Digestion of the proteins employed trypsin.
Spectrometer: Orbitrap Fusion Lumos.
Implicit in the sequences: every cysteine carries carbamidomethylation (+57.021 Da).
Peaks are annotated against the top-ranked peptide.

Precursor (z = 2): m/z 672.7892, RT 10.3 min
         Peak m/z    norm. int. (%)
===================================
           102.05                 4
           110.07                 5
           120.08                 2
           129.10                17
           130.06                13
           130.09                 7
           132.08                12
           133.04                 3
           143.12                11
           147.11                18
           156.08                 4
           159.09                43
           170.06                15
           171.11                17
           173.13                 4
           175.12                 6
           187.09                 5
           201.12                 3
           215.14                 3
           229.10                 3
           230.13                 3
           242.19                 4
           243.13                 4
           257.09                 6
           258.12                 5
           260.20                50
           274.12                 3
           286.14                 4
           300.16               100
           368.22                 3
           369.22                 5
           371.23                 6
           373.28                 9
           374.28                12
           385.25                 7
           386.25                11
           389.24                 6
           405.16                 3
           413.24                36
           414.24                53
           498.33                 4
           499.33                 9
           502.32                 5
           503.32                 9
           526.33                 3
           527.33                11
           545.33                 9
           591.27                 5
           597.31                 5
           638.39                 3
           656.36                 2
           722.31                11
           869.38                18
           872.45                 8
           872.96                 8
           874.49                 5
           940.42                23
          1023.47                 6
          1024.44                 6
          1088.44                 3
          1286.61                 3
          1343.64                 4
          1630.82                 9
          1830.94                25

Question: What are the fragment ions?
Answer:
y(1) +R 175.12
y(5) 591.27
y(6) +M 722.31
y(7) +F 869.38
y(8) +A 940.42
b(2) +AW 258.12
b(3) +M[Oxidation] 405.16
a(2) 230.13
Imm-E 102.05
Imm-F 120.08
Imm-W 159.09

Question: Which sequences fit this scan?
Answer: AWM[Oxidation]AFMSEAER
Certainty: strong

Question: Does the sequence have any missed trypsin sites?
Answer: The peptide contains none.

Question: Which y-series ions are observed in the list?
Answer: y1, y5, y6, y7 and y8.

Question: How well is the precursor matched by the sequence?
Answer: The deviation from the calculated m/z of 672.7892 is 0.0 ppm.